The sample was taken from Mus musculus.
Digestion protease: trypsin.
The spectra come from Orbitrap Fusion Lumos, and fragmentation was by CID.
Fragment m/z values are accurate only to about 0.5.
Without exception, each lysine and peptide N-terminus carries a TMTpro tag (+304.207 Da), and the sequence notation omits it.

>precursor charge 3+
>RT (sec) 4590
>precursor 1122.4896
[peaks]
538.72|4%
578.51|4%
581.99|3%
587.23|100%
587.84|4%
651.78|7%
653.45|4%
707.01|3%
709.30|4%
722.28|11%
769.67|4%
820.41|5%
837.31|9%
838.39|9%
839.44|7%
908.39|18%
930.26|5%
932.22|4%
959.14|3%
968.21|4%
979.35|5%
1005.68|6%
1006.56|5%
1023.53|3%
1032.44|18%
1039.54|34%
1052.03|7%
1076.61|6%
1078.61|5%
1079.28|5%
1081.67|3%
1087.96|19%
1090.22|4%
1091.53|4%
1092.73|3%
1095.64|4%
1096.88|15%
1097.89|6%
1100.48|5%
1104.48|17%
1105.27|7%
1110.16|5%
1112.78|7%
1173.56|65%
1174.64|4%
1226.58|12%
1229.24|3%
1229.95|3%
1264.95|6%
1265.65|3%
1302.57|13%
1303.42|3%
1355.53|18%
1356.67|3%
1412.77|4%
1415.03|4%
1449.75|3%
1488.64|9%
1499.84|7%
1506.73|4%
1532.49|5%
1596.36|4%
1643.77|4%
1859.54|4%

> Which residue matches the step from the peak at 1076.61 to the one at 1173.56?
Gap 96.95: proline (P), residue mass 97.05.

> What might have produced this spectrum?
1. NYAGEEEEEGSGSSEGFEPPAADGQFSGAR (confidence 0.99)

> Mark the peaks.
538.72 is y11^2, 587.23 is y12^2, 651.78 is y13^2, 653.45 is b3, 722.28 is y7, 820.41 is y8-17, 837.31 is y8, 908.39 is y9, 959.14 is b16^2, 979.35 is y10, 1023.53 is b17-18^2, 1032.44 is b17^2, 1076.61 is y11, 1087.96 is b18-18^2, 1096.88 is b18^2, 1173.56 is y12, 1174.64 is y12 isotope, 1226.58 is b8, 1302.57 is y13, 1303.42 is y13 isotope, 1355.53 is b9, 1356.67 is b9 isotope, 1412.77 is b10, 1449.75 is y14, 1488.64 is b26^2, 1506.73 is y15, 1596.36 is b29^2, 1643.77 is b13

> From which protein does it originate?
Y-box-binding protein 3 (Ybx3, Q9JKB3), residues 183 to 212.

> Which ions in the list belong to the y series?
y7, y8, y9, y10, y11, y12, y13, y14 and y15.